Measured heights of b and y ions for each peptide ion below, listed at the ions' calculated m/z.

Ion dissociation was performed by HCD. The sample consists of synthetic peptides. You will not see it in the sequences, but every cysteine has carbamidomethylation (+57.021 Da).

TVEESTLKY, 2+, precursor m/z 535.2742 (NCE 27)
182.08 9 y1
201.12 38 b2
310.18 11 y2
330.17 4 b3
423.26 3 y3
435.22 1 y7++
444.74 1 b8++
459.21 2 b4
484.75 2 y8++
524.31 3 y4
546.24 1 b5
611.34 9 y5
647.29 1 b6
740.38 14 y6
760.37 2 b7
869.43 100 y7
888.47 1 b8
968.49 4 y8

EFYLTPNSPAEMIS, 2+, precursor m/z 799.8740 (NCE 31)
219.13 23 y2
277.12 100 b2
440.18 52 b3
479.22 6 y4
550.25 8 y5
553.27 10 b4
647.31 9 y6
654.31 10 b5
734.34 6 y7
865.41 3 b7
945.43 32 y9
1046.48 6 y10
1380.61 7 b12

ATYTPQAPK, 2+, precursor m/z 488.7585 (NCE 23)
147.11 1 y1
173.09 40 b2
244.17 10 y2
270.66 5 y5++
315.20 5 y3
321.18 1 y6++
336.16 4 b3
402.72 20 y7++
437.20 14 b4
443.26 2 y4
453.24 9 y8++
540.31 80 y5
641.36 51 y6
662.31 1 b6
733.35 2 b7
804.43 100 y7
830.40 1 b8
905.47 3 y8

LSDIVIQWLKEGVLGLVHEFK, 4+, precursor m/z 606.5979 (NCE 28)
147.11 9 y1
201.12 100 b2
258.15 1 y6+++
280.64 1 y4++
294.18 19 y2
316.15 64 b3
330.18 25 y5++
386.72 5 y6++
423.22 8 y3
429.23 16 b4
452.59 1 y12+++
471.77 31 y8++
490.29 1 y13+++
521.31 4 y9++
528.30 18 b5
549.82 3 y10++
552.32 5 y14+++
560.28 30 y4
595.00 14 y15+++
632.70 42 y16+++
659.35 24 y5
665.72 61 y17+++
678.39 96 y12++
691.89 3 b12++
703.41 21 y18+++
734.93 55 y13++
741.76 58 y19+++
769.45 3 b7
770.77 54 y20+++
772.44 10 y6
826.47 3 b15++
827.97 45 y14++
829.46 76 y7
892.00 49 y15++
942.54 32 y8
948.54 53 y16++
955.52 6 b8
998.07 30 y17++
1041.61 4 y9
1054.62 5 y18++
1068.61 1 b9
1098.63 6 y10
1227.67 6 y11
1355.77 2 y12

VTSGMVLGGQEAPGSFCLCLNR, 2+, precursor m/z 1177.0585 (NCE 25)
175.12 3 y1
201.12 1 b2
289.16 5 y2
345.18 1 b4
402.25 5 y3
476.22 12 b5
562.28 9 y4
575.29 13 b6
647.81 1 y11++
675.36 5 y5
688.37 11 b7
745.39 5 b8
802.41 3 b9
833.38 1 y15++
835.39 10 y6
889.92 4 y16++
930.47 7 b10
939.45 3 y17++
982.46 7 y7
1004.97 1 y18++
1033.48 1 y19++
1059.51 12 b11
1069.49 4 y8
1077.00 3 y20++
1126.51 4 y9
1127.52 2 y21++
1130.55 22 b12
1223.57 100 y10
1227.60 1 b13
1284.63 1 b14
1294.60 28 y11
1371.66 1 b15
1423.65 16 y12
1518.73 1 b16
1551.70 6 y13
1608.73 13 y14
1665.75 37 y15
1678.76 1 b17
1778.83 17 y16
1791.84 1 b18
1877.90 4 y17
1951.87 1 b19

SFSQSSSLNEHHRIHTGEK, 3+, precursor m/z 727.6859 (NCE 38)
147.11 11 y1
235.11 75 b2
276.16 2 y2
322.14 10 b3
333.18 19 y3
420.74 2 y7++
434.22 46 y4
489.27 3 y8++
537.23 3 b5
557.80 15 y9++
571.28 31 y5
622.32 7 y10++
679.34 18 y11++
684.37 14 y6
735.88 16 y12++
779.40 31 y13++
805.89 2 b14++
822.91 43 y14++
840.47 27 y7
866.43 100 y15++
874.42 3 b15++
930.46 14 y16++
973.97 67 y17++
977.53 38 y8
1114.59 21 y9
1243.63 6 y10
1357.67 10 y11
1470.76 2 y12

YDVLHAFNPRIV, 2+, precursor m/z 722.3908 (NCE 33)
118.09 2 y1
279.10 43 b2
350.18 4 b6++
378.17 46 b3
387.27 2 y3
477.27 88 y8++
484.32 26 y4
491.25 5 b4
533.81 24 y9++
583.35 17 y10++
598.37 18 y5
607.31 9 b10++
628.31 18 b5
640.86 10 y11++
663.85 4 b11++
699.35 13 b6
745.44 55 y6
816.47 100 y7
846.41 5 b7
953.53 79 y8
960.46 6 b8
1066.62 17 y9
1165.68 3 y10

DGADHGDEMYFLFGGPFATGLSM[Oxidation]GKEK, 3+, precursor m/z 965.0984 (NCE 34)
147.11 15 y1
244.09 6 b3
461.27 17 y4
496.18 9 b5
546.19 14 b10++
553.20 11 b6
608.31 15 y5
619.72 8 b11++
641.33 24 y12++
668.23 18 b7
695.34 22 y6
698.35 12 y14++
797.27 30 b8
808.42 7 y7
865.44 37 y8
928.31 67 b9
966.49 57 y9
1037.53 30 y10
1091.37 100 b10
1184.60 11 y11
1238.44 91 b11
1281.65 9 y12
1338.67 11 y13
1351.53 41 b12
1395.69 24 y14
1498.59 12 b13
1542.76 11 y15
1612.64 12 b15

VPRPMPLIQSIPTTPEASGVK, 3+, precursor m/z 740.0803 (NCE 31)
147.11 2 y1
291.17 1 b5++
303.20 1 y3
339.69 5 b6++
344.19 2 y7++
353.23 2 b3
390.23 4 y4
394.71 2 y8++
396.23 6 b7++
452.78 5 b8++
461.27 7 y5
493.76 14 y10++
516.80 6 b9++
560.32 6 b10++
581.32 10 b5
590.31 1 y6
687.37 27 y7
788.41 11 y8
791.46 38 b7
889.46 7 y9
904.54 29 b8
986.52 100 y10
1032.60 5 b9
1099.60 3 y11
1119.63 11 b10
1186.63 4 y12
1232.72 9 b11